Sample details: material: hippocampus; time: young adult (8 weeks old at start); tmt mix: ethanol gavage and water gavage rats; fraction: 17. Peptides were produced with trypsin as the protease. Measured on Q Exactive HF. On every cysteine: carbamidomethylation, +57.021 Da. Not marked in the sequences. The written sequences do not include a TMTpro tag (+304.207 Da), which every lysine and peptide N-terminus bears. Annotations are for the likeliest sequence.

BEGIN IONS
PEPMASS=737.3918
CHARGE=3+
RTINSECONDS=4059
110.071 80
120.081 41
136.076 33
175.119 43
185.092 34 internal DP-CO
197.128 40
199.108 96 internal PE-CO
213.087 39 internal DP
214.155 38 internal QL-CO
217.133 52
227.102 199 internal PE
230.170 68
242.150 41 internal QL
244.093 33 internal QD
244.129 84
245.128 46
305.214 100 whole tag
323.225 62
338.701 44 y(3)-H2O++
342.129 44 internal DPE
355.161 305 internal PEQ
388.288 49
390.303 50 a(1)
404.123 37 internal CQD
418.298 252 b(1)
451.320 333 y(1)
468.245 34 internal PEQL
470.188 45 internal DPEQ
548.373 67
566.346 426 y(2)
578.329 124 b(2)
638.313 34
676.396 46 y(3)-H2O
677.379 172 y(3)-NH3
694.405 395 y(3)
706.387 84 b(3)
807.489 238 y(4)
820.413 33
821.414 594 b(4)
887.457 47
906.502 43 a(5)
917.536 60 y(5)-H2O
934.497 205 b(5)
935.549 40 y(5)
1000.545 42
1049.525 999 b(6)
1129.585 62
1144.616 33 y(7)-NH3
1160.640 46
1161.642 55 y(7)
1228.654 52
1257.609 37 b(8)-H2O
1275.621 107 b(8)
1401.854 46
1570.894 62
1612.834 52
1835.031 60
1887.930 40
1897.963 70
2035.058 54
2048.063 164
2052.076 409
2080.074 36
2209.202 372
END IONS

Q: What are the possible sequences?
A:
1. ICQDIDPEQLQDK [0.99]

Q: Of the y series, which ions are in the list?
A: y1, y2, y3, y4, y5 and y7.

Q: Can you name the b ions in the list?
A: b1, b2, b3, b4, b5, b6 and b8.